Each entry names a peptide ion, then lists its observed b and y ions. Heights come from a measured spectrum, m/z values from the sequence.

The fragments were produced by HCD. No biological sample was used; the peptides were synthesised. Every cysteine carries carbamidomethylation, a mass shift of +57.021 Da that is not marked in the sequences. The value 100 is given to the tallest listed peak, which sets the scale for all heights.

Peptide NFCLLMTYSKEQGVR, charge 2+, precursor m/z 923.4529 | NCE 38
175.119 31 y1
262.119 38 b2
331.209 5 y3
422.149 100 b3
459.267 34 y4
535.233 16 b4
588.310 13 y5
716.405 8 y6
803.437 39 y7
966.500 44 y8
1067.548 72 y9
1198.589 89 y10
1311.673 57 y11
1424.757 15 y12
1584.787 8 y13

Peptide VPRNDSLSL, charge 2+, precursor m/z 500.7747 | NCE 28
132.102 34 y1
197.128 1 b2
219.134 100 y2
291.653 2 b5++
332.218 2 y3
335.169 11 b6++
353.230 1 b3
391.711 5 b7++
435.227 16 b8++
451.241 6 y8++
582.299 10 b5
669.331 39 b6
782.416 93 b7
804.421 3 y7
869.448 30 b8
901.474 12 y8

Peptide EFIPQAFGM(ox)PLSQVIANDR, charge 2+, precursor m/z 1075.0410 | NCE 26
175.119 3 y1
277.118 12 b2
290.146 2 y2
390.202 3 b3
404.189 4 y3
475.226 11 y4
588.310 5 y5
686.351 3 b6
687.378 3 y6
815.437 3 y7
833.419 3 b7
880.443 100 y16++
902.469 6 y8
936.985 6 y17++
1037.476 4 b9
1112.606 26 y10
1259.641 2 y11
1316.663 13 y12
1463.731 9 y13
1534.768 5 y14
1662.827 1 y15
1759.880 6 y16

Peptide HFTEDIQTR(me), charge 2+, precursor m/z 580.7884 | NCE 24
189.135 3 y1
285.135 80 b2
290.182 1 y2
386.182 6 b3
418.241 3 y3
512.259 3 y8++
515.225 3 b4
531.325 13 y4
630.252 9 b5
646.352 6 y5
743.336 2 b6
775.394 13 y6
871.394 2 b7
876.442 100 y7
972.442 1 b8
1023.511 46 y8

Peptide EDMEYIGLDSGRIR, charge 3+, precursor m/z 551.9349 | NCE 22
245.077 8 b2
294.682 3 y5++
352.196 5 y6++
376.117 3 b3
408.738 4 y7++
437.249 94 y8++
493.791 67 y9++
505.160 2 b4
575.322 100 y10++
639.844 46 y11++
705.364 24 y12++
762.877 7 y13++

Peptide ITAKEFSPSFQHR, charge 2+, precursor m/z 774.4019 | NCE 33
175.119 30 y1
215.139 17 b2
286.176 1 b3
312.178 13 y2
386.198 6 y6++
414.271 10 b4
440.236 9 y3
503.249 1 y8++
543.314 31 b5
567.770 3 y9++
587.305 6 y4
631.817 28 y10++
667.336 26 y11++
674.337 6 y5
690.382 9 b6
717.860 17 y12++
771.390 100 y6
777.414 8 b7
858.422 74 y7
1005.490 98 y8
1108.567 1 b10
1134.533 87 y9
1262.628 13 y10
1333.665 13 y11
1373.685 1 b12
1434.712 1 y12

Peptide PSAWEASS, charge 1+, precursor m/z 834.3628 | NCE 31
185.092 14 b2
256.129 100 b3
442.208 46 b4
571.251 74 b5
579.241 8 y5
642.288 51 b6
729.320 9 b7

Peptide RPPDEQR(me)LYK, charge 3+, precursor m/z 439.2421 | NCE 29
147.113 34 y1
233.624 1 b4++
254.161 18 b2
298.145 1 b5++
310.176 12 y2
361.221 32 y5++
423.260 4 y3
425.743 30 y6++
447.233 79 b7++
466.241 54 b4
503.775 68 b8++
531.783 18 y8++
580.309 43 y9++
585.307 100 b9++
593.377 7 y4
595.283 28 b5
721.436 6 y5
723.342 5 b6
850.478 4 y6
965.505 4 y7
1062.558 6 y8

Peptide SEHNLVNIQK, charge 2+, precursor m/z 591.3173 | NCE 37
147.113 65 y1
217.082 9 b2
275.171 38 y2
291.138 2 b5++
340.672 3 b6++
354.141 71 b3
388.255 21 y3
397.693 7 b7++
454.235 4 b8++
468.184 94 b4
483.280 44 y8++
502.298 41 y4
581.268 100 b5
601.367 27 y5
680.336 66 b6
714.451 23 y6
794.379 83 b7
828.494 36 y7
907.463 18 b8
965.553 8 y8
1035.522 2 b9

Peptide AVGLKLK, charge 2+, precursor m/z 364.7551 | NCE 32
147.113 11 y1
171.113 25 b2
228.134 6 b3
260.197 17 y2
279.702 4 y5++
329.237 8 y6++
341.218 1 b4
388.292 19 y3
501.376 7 y4
558.397 100 y5
582.397 1 b6
657.466 8 y6

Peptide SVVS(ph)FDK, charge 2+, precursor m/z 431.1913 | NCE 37
147.113 58 y1
187.108 16 b2
262.140 100 y2
286.176 17 b3
409.208 49 y3

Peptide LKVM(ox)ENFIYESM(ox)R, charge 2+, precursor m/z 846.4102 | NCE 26
175.119 11 y1
242.186 100 b2
341.255 31 b3
409.186 36 y3
488.290 10 b4
538.229 34 y4
617.333 14 b5
701.292 93 y5
725.821 32 y11++
789.868 67 y12++
961.445 33 y7
991.528 38 b8
1075.488 53 y8
1204.530 53 y9
1283.634 17 b10
1351.566 50 y10
1450.634 53 y11